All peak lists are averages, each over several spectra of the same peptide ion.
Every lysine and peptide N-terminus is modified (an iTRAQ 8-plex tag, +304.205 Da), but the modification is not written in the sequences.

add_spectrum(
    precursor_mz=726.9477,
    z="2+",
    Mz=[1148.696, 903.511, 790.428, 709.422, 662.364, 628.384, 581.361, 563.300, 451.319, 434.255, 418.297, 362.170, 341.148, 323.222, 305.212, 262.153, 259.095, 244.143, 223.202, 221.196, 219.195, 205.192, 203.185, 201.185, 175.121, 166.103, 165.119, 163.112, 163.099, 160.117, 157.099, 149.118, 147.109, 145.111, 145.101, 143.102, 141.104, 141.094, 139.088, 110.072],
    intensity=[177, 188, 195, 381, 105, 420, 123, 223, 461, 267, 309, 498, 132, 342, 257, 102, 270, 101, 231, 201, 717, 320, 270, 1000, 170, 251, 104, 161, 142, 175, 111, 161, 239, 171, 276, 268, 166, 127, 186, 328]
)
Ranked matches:
1. EEVGALVK [90%]
Modifications: only the fixed ones
Formula: C51[13C]14H113N15[15N]2O19
Bonds covered: 6 of 7
Species: Escherichia coli
Peak labels: cleaved tag 305.212; b1+ 434.255; y1+ 451.319; b2+ 563.300; b3+ 662.364; b5+ 790.428; b6+ 903.511

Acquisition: Sampled organism(s): Escherichia coli. Fragmented by HCD.